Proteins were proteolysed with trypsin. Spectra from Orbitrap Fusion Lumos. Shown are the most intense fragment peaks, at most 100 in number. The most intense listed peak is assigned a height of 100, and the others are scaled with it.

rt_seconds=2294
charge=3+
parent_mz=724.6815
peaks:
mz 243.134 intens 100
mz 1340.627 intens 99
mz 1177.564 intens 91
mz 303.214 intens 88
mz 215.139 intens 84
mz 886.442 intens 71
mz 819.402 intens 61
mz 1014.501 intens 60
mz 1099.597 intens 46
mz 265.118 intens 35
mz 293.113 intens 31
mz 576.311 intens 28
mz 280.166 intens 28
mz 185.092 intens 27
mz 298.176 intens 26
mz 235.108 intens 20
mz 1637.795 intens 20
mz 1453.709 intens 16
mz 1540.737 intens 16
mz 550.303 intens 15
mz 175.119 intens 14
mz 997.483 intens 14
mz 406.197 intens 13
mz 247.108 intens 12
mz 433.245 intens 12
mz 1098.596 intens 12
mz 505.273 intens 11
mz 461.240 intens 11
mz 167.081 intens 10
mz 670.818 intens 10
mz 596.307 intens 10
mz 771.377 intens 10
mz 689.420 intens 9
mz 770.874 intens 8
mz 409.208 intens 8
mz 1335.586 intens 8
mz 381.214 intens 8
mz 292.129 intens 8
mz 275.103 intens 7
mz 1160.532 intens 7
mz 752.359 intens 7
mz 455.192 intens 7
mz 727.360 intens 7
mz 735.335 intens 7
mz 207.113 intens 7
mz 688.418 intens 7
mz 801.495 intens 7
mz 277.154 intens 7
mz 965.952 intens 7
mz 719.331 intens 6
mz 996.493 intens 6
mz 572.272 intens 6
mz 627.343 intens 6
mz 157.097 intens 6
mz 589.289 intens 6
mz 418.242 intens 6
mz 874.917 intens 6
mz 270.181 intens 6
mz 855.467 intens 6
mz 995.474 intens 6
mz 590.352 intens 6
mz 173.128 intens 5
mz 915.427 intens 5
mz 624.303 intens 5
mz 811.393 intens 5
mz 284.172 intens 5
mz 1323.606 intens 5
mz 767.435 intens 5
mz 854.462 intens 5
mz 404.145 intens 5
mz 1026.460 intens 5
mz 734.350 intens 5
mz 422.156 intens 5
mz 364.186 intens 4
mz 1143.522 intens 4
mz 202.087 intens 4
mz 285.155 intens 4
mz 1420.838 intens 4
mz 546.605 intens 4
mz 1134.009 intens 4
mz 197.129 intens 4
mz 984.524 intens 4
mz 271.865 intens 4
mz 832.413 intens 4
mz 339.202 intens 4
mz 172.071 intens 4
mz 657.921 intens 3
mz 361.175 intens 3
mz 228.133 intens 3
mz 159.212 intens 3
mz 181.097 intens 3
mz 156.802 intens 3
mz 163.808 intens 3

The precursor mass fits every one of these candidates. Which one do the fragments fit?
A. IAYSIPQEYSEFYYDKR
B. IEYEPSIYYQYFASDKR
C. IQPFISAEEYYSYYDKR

IEYEPSIYYQYFASDKR, listed as B. The b and y ion matches total 3 for A, 22 for B and 5 for C.

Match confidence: 0.99
Matched peaks:
175.119	y1 +R
303.214	y2 +K
418.242	y3 +D
505.273	y4 +S
576.311	y5 +A
886.442	y7 +YF
1014.501	y8 +Q
1177.564	y9 +Y
589.289	y9++
1340.627	y10 +Y
670.818	y10++
1453.709	y11 +I
727.360	y11++
1540.737	y12 +S
770.874	y12++
1637.795	y13 +P
819.402	y13++
243.134	b2 +IE
406.197	b3 +Y
719.331	b6 +EPS
832.413	b7 +I
995.474	b8 +Y
996.493	y8-H2O
997.483	y8-NH3
1160.532	y9-NH3
1323.606	y10-NH3
874.917	y14-H2O++
215.139	a2
157.097	int PS-CO
167.081	int PS-H2O
185.092	int PS
265.118	int EY-CO
275.103	int EY-H2O
277.154	int IY
280.166	int PSI-H2O
292.129	int YQ
293.113	int EY
298.176	int PSI
364.186	int SIY
404.145	int EYE-H2O
422.156	int EYE
455.192	int YYQ
461.240	int PSIY
624.303	int PSIYY
752.359	int PSIYYQ
771.377	y12++ iso1